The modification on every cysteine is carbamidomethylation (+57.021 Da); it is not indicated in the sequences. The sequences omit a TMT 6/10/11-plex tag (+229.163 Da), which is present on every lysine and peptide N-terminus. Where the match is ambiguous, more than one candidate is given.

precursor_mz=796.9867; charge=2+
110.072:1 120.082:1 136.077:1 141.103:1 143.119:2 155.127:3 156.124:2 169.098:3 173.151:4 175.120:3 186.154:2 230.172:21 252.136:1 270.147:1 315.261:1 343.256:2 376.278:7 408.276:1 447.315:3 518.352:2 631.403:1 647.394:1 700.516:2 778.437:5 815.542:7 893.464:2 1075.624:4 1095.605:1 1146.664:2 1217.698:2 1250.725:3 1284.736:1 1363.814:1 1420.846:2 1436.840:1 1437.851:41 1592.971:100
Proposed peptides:
1. LKDMEAAK - almost certain
Chemical formula: C62[13C]12H128N13[15N]3O19S; Calculated monoisotopic mass: 1591.9576 Da; Bonds covered: 7 of 7; Protein match: Small ribosomal subunit protein uS2 (rpsB, Q0KA16); Location: 113-120; Organism: Cupriavidus necator; Observed mass: 1591.959 Da
Identified fragments: 1592.971 [precursor], 230.172 [cleaved tag], 376.278 [y1], 815.542 [b3], 778.437 [y5], 1075.624 [b5], 1250.725 [y7], 447.315 [y2], 518.352 [y3], 893.464 [y6], 1146.664 [b6], 343.256 [b1], 700.516 [b2], 1217.698 [b7], 315.261 [a1], 647.394 [y4]

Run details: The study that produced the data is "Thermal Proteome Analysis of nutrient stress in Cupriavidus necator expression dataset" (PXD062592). The sample was taken from Cupriavidus necator H16. Experimental condition: strain: H16; material: cells. The digestion used trypsin. The data come from Q Exactive. The software merged each recognised isotope cluster into one peak at charge 1.